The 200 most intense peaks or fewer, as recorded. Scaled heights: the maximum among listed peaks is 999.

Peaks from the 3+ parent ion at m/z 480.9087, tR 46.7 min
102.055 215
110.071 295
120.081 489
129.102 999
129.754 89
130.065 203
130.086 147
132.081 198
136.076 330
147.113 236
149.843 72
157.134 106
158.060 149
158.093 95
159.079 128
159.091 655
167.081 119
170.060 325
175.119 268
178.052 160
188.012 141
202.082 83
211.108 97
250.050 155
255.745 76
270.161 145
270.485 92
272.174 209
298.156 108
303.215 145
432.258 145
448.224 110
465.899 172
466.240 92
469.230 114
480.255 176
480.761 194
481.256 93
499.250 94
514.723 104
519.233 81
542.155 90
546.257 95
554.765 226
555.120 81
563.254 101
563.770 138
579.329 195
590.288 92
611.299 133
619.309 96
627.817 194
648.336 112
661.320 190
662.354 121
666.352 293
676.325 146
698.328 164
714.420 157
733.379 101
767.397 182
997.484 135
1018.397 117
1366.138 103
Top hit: WKETETSFEKR
Reliability: 99%
Alternatives: -
Modifications: none; Calculated mass: 1439.7045 Da; Explained intensity: 34%; Cleavages seen: 9 of 10; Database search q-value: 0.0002
Explained peaks: imm. W 159.091, imm. F 120.081, y5+ 666.352, y1+ 175.119, y9-H2O++ 554.765, imm. E 102.055, y4+ 579.329, y10++ 627.817, y6+ 767.397, y2+ 303.215, y3+ 432.258, y9++ 563.770, y8+ 997.484, y5-H2O+ 648.336, b2-NH3+ 298.156, y10-NH3++ 619.309, b2++ 158.093, y8++ 499.250

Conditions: The specimen is from Arabidopsis thaliana. Recorded for this sample: material: flowers, immunoprecipitated. Digestion was done with trypsin. Recorded on Q Exactive.